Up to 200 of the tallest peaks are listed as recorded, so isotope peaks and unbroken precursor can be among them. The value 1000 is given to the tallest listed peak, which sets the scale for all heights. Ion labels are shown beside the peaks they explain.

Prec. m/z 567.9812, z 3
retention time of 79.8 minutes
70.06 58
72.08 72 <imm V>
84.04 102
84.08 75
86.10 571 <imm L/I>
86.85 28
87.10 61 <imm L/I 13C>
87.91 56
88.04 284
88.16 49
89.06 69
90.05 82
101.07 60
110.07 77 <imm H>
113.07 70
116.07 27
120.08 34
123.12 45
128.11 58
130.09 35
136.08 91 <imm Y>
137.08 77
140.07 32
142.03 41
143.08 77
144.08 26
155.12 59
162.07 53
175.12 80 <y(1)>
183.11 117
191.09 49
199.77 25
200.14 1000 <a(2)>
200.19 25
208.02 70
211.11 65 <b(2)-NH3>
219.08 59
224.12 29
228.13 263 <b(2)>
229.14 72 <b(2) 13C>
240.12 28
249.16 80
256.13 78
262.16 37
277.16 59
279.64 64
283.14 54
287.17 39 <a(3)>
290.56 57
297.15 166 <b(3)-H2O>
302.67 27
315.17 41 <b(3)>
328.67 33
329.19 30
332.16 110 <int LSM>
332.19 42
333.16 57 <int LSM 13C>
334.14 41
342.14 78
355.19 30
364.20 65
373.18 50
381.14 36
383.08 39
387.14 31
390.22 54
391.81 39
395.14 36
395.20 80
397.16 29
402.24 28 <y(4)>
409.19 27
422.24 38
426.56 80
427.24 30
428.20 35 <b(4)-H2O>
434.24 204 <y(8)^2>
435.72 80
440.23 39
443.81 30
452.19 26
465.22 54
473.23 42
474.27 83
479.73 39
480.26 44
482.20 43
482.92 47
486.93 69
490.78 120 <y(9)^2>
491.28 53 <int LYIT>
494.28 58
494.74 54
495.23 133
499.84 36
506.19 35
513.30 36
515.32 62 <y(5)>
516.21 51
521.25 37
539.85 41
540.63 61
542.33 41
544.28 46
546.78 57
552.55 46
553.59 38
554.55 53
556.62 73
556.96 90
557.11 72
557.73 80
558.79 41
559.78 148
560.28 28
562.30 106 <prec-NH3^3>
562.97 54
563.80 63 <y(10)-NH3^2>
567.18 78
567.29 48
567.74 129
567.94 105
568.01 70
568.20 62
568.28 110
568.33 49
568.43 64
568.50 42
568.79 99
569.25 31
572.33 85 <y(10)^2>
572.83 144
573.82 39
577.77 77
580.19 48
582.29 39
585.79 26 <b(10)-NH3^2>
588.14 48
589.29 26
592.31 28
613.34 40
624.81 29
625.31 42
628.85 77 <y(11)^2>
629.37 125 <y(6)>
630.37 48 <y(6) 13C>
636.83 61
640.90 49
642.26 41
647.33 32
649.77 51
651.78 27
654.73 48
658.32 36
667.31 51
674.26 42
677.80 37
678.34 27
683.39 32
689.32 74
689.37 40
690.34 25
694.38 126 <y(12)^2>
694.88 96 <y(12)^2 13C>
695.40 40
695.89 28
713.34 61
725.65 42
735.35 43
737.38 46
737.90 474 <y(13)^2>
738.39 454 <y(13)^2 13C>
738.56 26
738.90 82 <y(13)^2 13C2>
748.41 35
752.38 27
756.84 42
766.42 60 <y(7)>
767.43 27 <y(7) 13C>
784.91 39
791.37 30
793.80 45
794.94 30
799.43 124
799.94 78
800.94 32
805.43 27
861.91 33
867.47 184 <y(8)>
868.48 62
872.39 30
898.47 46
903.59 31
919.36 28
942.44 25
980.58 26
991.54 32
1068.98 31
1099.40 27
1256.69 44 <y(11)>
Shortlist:
#1 NLSMLYITHNLGVAR [fairly high]
Mods: none; Formula: C75H124N22O21S; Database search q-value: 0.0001; Protein match: Nickel import system ATP-binding protein NikD (dppD, I3R9X0); Residues: 222-236; Measured neutral mass: 1700.922 Da

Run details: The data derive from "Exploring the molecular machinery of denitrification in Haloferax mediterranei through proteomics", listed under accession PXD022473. Species sampled: Haloferax mediterranei ATCC 33500. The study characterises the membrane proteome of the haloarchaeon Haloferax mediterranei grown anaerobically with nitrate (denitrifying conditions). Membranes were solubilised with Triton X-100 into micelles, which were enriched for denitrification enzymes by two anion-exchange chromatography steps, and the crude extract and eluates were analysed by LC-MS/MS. The proteins underwent trypsin digestion. These are CID spectra.